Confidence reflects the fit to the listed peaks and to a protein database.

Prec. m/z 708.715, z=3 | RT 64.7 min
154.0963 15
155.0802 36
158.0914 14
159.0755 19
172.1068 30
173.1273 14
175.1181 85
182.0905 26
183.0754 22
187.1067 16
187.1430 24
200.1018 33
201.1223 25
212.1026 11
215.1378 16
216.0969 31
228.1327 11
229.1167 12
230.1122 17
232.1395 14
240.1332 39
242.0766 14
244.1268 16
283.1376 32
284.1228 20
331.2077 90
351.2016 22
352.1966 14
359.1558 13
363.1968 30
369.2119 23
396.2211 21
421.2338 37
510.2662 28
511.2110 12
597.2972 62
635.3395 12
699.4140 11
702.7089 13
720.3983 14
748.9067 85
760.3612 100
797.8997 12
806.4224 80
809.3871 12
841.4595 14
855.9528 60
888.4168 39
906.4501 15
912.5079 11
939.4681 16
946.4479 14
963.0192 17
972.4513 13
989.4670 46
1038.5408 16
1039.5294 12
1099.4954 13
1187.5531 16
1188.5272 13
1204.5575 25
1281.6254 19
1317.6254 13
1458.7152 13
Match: QATIVN[+0.9840]GAVTIVDAARPDGVR [almost certain, 99%]
Calculated mass: 2123.1335 Da
Backbone bonds with an ion: 9 of 20
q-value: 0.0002
Protein's organism: Nitrospira moscoviensis
Order taken from the database: Q1-A2, T3-I4, A8-V9, T10-D13, A14-D18, G19-V20
Identified fragments: {"y1-NH3": 158.0914, "a2": 172.1068, "VT-CO internal": 173.1273, "y1": 175.1181, "b2-H2O": 182.0905, "b2-NH3": 183.0754, "TI-CO internal": 187.1430, "b2": 200.1018, "VT internal": 201.1223, "TI internal": 215.1378, "GAV internal": 228.1327, "b3-H2O": 283.1376, "b3-NH3": 284.1228, "y3": 331.2077, "b4-H2O": 396.2211, "y8^2+": 421.2338, "y12^2+": 635.3395, "precursor-H2O^3+": 702.7089, "y14^2+": 720.3983, "y15^2+": 748.9067, "y16^2+": 806.4224, "y8": 841.4595, "y17^2+": 855.9528, "b10-NH3": 939.4681, "y19^2+": 963.0192}

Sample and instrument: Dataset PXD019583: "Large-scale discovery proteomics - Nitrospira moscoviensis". The sample derives from Nitrospira moscoviensis. Conditions of this sample: run type: fraction series; strain: M-1; genome: NZ_CP011801.1; material: cells; medium: NOB mineral salts medium with nitrite; setting: membrane bioreactor, steady state; extract: soluble protein fraction, high pH reversed-phase fractionated; fraction: high pH fraction 4. The peptides come from proteins digested with trypsin. The instrument was Q Exactive.